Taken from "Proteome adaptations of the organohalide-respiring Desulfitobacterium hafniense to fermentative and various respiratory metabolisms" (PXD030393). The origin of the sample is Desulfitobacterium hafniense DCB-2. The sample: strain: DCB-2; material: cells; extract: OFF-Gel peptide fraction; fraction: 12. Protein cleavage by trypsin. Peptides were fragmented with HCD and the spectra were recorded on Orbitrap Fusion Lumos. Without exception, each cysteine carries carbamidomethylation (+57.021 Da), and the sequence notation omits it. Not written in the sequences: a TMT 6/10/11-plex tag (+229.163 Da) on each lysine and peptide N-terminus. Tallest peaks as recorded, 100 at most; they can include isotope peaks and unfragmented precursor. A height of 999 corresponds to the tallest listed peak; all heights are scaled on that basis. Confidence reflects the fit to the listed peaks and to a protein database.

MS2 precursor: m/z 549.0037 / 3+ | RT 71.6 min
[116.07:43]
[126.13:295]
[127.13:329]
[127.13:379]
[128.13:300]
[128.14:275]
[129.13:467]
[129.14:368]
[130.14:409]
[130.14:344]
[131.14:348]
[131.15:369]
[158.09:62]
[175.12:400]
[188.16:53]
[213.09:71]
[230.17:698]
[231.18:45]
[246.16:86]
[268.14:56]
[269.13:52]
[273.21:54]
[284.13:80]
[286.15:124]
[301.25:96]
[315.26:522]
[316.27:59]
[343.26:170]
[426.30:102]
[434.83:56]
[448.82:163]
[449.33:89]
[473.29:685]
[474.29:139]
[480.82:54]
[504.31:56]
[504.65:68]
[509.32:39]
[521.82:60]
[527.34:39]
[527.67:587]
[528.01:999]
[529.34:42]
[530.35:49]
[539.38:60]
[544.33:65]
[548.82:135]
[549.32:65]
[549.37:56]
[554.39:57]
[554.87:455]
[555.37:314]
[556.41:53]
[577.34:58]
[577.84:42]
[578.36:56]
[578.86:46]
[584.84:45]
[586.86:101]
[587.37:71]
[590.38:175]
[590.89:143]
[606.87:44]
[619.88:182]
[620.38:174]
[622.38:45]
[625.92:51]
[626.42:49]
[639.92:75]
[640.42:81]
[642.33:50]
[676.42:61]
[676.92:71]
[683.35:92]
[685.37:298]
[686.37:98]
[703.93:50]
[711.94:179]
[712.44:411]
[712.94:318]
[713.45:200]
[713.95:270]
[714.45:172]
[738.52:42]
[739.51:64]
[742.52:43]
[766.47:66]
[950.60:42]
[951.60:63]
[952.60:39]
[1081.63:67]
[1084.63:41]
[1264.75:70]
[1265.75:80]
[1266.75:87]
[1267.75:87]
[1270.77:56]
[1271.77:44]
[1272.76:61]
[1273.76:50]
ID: IM[Oxidation]LKPDAVQR
Confidence: 99%
Elemental formula: C67[13C]8H131N17[15N]2O19S
Calculated mass: 1643.9798 Da
Matched intensity: 60%
Cleavages seen: 7 of 9
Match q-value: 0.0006
From protein: Nucleoside diphosphate kinase (ndk, B8FZD1)
Location: 6-15
Taxon: Desulfitobacterium hafniense
Observed mass: 1643.989 Da
Peptide ends: one end was not made by the enzyme
Residues whose order the peaks leave open: P5-D6, V8-Q9
Annotation: 528.01 -> prec-CH4SO+++ isotope | 230.17 -> cleaved tag | 473.29 -> y4+ | 527.67 -> prec-CH4SO+++ | 315.26 -> a1+ | 129.13 -> reporter | 130.14 -> reporter | 175.12 -> y1+ | 127.13 -> reporter | 131.15 -> reporter | 129.14 -> reporter | 131.14 -> reporter | 130.14 -> reporter | 127.13 -> reporter | 128.13 -> reporter | 685.37 -> y6+ | 126.13 -> reporter | 128.14 -> reporter | 343.26 -> b1+ | 474.29 -> y4+ isotope | 286.15 -> y2-NH3+ | 426.30 -> b2-CH4SO+ | 586.86 -> b6++ | 686.37 -> y6+ isotope | 284.13 -> int PDA | 587.37 -> b6++ isotope | 158.09 -> y1-NH3+ | 539.38 -> b3-CH4SO+ | 521.82 -> y7++ | 316.27 -> a1+ isotope | 578.36 -> y8++ | 480.82 -> b4++ | 578.86 -> y8++ isotope | 231.18 -> cleaved tag isotope | 622.38 -> b7++